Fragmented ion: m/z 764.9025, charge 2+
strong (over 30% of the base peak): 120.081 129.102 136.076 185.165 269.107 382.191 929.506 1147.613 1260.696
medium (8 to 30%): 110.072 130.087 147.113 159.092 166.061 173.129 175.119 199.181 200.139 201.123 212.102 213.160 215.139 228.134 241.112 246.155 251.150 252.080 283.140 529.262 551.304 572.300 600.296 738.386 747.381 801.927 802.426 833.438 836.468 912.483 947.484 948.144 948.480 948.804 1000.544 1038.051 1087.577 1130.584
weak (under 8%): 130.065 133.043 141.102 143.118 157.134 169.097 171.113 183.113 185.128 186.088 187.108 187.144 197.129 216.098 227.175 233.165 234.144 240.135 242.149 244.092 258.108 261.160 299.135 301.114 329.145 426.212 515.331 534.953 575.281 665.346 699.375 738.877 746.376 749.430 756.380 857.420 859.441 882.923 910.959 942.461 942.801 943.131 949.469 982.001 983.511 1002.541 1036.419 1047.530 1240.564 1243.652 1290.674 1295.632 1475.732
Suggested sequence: MHLFAPSTELRLN (firm)
Modifications: none
Monoisotopic mass: 1527.7868 Da
Share of listed intensity explained: 36%
Bonds covered: 6 of 12
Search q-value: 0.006
Observed mass: 1527.790 Da
Residues the ladder does not order: P6-E9, L10-N13
Fragment ions: imm H 110.072, imm F 120.081, y2-18 228.134, a2 241.112, b2 269.107, b3 382.191, y4 515.331, b4 529.262, a5 572.300, b5 600.296, y12^2 699.375, y8-17 912.483, y8 929.506, y9-17 983.511, y9 1000.544, y10-17 1130.584, y10 1147.613, y11 1260.696

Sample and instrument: Proteolysis was carried out with trypsin.